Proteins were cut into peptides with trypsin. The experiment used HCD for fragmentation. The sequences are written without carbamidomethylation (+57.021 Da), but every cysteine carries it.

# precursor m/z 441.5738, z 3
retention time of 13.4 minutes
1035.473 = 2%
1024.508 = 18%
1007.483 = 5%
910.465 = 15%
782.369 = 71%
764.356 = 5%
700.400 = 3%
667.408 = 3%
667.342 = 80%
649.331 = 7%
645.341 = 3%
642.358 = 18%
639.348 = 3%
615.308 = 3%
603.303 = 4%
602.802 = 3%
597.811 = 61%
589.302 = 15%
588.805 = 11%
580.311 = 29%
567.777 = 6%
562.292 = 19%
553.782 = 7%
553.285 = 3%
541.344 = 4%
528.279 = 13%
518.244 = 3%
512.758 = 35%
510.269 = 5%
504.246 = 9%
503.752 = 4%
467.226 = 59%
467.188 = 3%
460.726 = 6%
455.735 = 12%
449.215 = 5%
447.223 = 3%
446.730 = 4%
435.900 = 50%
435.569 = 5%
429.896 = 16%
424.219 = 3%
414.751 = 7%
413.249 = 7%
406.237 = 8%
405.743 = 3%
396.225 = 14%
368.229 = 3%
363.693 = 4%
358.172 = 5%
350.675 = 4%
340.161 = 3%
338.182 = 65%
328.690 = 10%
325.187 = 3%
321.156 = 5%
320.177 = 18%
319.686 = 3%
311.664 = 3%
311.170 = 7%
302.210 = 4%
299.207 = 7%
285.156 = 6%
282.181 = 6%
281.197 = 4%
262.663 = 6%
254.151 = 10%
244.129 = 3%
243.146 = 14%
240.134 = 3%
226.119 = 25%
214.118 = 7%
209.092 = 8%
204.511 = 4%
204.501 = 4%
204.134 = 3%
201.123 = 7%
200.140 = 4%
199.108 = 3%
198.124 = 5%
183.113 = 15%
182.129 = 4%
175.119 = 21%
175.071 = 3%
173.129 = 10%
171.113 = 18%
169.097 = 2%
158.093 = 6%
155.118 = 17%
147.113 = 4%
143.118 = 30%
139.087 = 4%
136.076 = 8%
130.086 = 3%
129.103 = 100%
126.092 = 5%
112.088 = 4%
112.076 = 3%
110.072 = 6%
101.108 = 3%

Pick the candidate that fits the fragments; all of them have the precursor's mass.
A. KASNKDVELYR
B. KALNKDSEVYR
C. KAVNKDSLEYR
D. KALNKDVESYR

C.

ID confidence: confident
Ion assignments:
175.119  y1+
338.182  y2+
467.226  y3+
580.311  y4+
667.342  y5+
782.369  y6+
910.465  y7+
455.735  y7++
1024.508  y8+
512.758  y8++
562.292  y9++
597.811  y10++
200.140  b2+
299.207  b3+
413.249  b4+
541.344  b5+
328.690  b6++
158.093  y1-NH3+
321.156  y2-NH3+
449.215  y3-H2O+
649.331  y5-H2O+
764.356  y6-H2O+
446.730  y7-H2O++
447.223  y7-NH3++
1007.483  y8-NH3+
503.752  y8-H2O++
504.246  y8-NH3++
553.285  y9-H2O++
553.782  y9-NH3++
588.805  y10-H2O++
589.302  y10-NH3++
182.129  b2-H2O+
183.113  b2-NH3+
281.197  b3-H2O+
282.181  b3-NH3+
396.225  b4-NH3+
198.124  b4-H2O++
262.663  b5-NH3++
639.348  b6-NH3+
319.686  b6-H2O++
320.177  b6-NH3++
363.693  b7-NH3++
101.108  a1+
435.569  parent-H2O+++
435.900  parent-NH3+++
143.118  internal-AV-CO
171.113  internal-AV
173.129  internal-SL-CO
201.123  internal-SL
214.118  internal-VN
243.146  internal-NK
244.129  internal-KD
285.156  internal-AVN
358.172  internal-NKD
112.088  immonium R-NH3
136.076  immonium Y